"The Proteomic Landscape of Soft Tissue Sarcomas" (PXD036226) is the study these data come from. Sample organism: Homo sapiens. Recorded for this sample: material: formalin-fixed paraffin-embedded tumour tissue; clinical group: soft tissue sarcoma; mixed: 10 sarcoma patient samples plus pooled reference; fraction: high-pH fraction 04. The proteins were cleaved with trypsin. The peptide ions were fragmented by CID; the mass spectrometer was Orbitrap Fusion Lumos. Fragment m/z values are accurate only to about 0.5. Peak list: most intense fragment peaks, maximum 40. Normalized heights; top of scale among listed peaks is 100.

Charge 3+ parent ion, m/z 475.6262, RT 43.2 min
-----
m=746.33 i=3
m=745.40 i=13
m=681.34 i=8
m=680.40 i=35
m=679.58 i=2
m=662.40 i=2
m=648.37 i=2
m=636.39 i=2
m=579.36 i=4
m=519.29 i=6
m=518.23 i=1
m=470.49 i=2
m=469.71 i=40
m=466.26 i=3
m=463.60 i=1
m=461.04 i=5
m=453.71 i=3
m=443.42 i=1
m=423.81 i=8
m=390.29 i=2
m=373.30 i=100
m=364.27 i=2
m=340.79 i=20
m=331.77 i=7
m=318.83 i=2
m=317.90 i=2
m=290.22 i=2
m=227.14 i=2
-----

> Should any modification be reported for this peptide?
Yes, this peptide has a TMT 6/10/11-plex tag on the N-terminus, methylation on E7 and a TMT 6/10/11-plex tag on K8.

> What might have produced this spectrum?
[TMT6plex]-VHLTPEE[Methyl]K[TMT6plex]
How sure: 85%

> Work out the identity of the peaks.
290.22 (b3²⁺), 331.77 (b4-H2O²⁺), 340.79 (b4²⁺), 373.30 (y4²⁺), 423.81 (y5²⁺), 453.71 (b6²⁺), 466.26 (b2), 469.71 (prec-H2O³⁺), 519.29 (y2), 579.36 (b3), 648.37 (y3), 680.40 (b4), 681.34 (b4+i), 745.40 (y4), 746.33 (y4+i)

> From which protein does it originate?
Hemoglobin subunit delta (HBD, P02042), residues 2 to 9 (shared; other genes: 1).